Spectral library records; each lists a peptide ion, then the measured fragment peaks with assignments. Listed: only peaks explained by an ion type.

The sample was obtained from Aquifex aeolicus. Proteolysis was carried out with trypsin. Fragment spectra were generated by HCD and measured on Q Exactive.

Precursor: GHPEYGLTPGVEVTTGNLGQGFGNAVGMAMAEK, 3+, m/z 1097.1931
155.081 5 int. PG
167.093 5 a2
195.088 27 b2
201.123 6 int. VT
227.103 6 int. PE
228.133 5 int. NL
243.109 6 int. GQG
254.150 12 int. PGV
258.144 11 y2-H2O
276.156 9 y2
347.192 37 y3
355.198 7 int. TPGV
383.192 32 int. PGVE
390.169 9 int. PEY
421.181 8 b4
478.233 28 y4
482.263 13 int. PGVEV
549.270 34 y5
560.271 9 int. PEYGL
583.310 6 int. PGVEVT
584.248 11 b5
619.299 14 b12^2
661.320 17 int. PEYGLT
668.832 9 b13^2
680.306 15 y6
710.355 5 b14-H2O^2
719.347 6 b14^2
737.331 97 y7
754.350 27 b7
760.874 6 b15-H2O^2
827.406 11 a8
836.399 34 y8
837.392 46 b8-H2O
846.398 6 b17-H2O^2
855.400 100 b8
907.439 22 y9
911.958 11 b18^2
940.473 5 b19^2
1009.479 10 b10
1021.486 13 y10
1078.500 50 y11
1108.544 27 b11
1209.573 10 y25-NH3^2
1218.081 8 y25^2
1225.572 20 y12
1237.580 31 b12
1265.567 5 y13-NH3
1282.589 57 y13
1336.650 23 b13
1393.644 8 y14-NH3
1410.659 10 y14
1419.710 6 b14-H2O
1437.704 9 b14
1450.641 5 y15-NH3
1451.645 5 y15-NH3+i
1467.667 71 y15
1538.748 6 b15
1580.748 11 y16
1595.758 9 b16
1694.824 7 y17
1695.817 8 y17+i
1709.811 10 b17
1751.816 14 y18
1822.882 9 b18
1852.850 10 y19
1879.936 6 b19
1953.919 7 y20
Chance of being right: 99%

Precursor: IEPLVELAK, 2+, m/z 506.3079
200.139 10 y2-H2O
201.123 9 y2-NH3
215.139 70 a2
218.150 5 y2
243.134 37 b2
310.212 8 int. PLV
331.234 10 y3
342.205 6 int. LVE
385.244 72 y7^2
439.253 23 int. EPLV
460.277 14 y4
524.343 6 a5
552.341 11 b5
559.345 40 y5
623.375 9 int. PLVELA
672.429 21 y6
769.480 100 y7
898.517 8 y8
Chance of being right: 99%